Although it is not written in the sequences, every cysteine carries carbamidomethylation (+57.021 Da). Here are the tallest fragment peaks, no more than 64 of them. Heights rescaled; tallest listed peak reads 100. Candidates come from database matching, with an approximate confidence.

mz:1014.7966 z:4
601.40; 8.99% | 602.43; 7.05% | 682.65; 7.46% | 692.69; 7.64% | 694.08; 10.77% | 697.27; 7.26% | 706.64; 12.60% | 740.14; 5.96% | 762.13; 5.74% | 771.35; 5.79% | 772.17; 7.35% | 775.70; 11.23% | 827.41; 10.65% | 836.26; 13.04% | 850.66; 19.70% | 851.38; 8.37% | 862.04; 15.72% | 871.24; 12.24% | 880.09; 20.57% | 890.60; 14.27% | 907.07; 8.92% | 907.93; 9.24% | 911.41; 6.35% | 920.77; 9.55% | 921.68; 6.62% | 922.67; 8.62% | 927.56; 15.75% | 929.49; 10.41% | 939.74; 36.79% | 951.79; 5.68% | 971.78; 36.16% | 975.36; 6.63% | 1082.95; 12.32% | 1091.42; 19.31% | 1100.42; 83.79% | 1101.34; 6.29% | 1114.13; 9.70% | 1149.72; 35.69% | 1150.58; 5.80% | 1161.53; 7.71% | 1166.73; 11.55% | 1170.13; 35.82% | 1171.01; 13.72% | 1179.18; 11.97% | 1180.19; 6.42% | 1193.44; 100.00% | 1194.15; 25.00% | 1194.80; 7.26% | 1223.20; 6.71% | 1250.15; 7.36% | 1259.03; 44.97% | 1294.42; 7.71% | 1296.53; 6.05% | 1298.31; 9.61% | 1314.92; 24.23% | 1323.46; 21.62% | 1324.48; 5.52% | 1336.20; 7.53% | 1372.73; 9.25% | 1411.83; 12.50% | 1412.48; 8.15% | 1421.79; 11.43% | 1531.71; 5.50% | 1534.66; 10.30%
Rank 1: QFAAIHAEAPEFVEMSVEQEILVTGIKVVDLLAPYAK (90%)
PTMs: none
Chemical formula: C187H295N43O55S
Monoisotopic mass: 4055.1329 Da
Precursor error: +6.0 ppm
Backbone bonds with an ion: 14 of 36
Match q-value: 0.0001
Protein match: ATP synthase F(1) complex catalytic subunit beta, mitochondrial (ATP5F1B, P00829)
Protein positions: 162-198
Organism: Bos taurus
Neutral mass: 4055.157 Da
Order not fixed by the main ion series: Q1-A9, P10-F12, E18-Q19, L22-T24, G25-V28, L31-K37
What each peak is: y13++ at 694.08 | b13++ at 706.64 | y7+ at 775.70 | y16++ or b8-H2O+ at 850.66 | b16++ at 880.09 | y8+ at 890.60 | y17++ at 907.07 | b17++ at 929.49 | b9+ at 939.74 | y18++ at 971.78 | y20-H2O++ at 1091.42 | y20++ at 1100.42 | y21++ at 1149.72 | b32+++ or b21-H2O++ at 1170.13 | b21++ at 1179.18 | y22++ at 1193.44 | y23++ at 1259.03 | y24++ at 1323.46 | y25++ at 1372.73 | b13+ at 1411.83 | b28++ at 1534.66

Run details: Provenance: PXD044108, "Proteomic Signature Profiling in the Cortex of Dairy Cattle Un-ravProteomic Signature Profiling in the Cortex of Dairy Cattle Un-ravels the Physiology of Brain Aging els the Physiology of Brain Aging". This sample is of Bos taurus origin. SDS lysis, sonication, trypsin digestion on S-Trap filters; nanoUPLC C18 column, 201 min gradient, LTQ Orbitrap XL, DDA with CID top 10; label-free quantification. Experimental condition: material: brain cortex; health: healthy; treatment: adult (7-12 years). Proteolysis: trypsin. The peptide ions were fragmented by CID. Low-resolution MS/MS; allow 0.5 m/z on fragment masses.